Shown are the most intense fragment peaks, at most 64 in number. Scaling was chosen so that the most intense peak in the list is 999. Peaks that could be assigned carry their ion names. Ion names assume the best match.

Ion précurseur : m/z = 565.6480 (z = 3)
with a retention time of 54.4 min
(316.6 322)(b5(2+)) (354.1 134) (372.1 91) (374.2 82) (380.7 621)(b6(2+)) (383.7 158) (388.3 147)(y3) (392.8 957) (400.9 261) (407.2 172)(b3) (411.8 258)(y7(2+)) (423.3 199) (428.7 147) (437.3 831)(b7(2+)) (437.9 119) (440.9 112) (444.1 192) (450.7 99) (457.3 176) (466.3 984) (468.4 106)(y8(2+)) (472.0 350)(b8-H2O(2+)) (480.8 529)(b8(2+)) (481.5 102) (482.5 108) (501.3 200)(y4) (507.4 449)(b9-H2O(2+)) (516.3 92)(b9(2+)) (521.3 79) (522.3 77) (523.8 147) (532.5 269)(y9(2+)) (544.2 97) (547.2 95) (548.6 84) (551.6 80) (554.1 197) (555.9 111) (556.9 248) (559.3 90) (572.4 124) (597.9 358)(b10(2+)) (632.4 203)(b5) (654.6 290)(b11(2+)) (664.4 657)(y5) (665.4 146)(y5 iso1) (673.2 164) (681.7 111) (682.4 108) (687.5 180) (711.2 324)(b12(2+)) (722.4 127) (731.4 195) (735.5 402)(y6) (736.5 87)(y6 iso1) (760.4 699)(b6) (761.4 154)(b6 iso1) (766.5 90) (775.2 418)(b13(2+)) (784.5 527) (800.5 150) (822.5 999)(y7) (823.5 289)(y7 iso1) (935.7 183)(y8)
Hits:
1. RYSPQQISAYILQK, 99%
Mods: none
Taxon: Acidithiobacillus caldus
Order taken from the database: R1-S3, P4-Q5

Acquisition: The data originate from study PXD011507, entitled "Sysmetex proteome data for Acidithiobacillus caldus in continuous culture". The material is from Acidithiobacillus caldus. The sample: strain: DSM 8584; genome: GCF_000175575.2; setting: axenic continuous culture, 38 °C; medium: Mackintosh basal salt medium with 5 mM potassium tetrathionate, pH 2.0. The peptides result from digestion with trypsin. Spectra were acquired by CID fragmentation; the instrument was LTQ Orbitrap Elite. Fragment masses are of low resolution, good to about 0.5 m/z.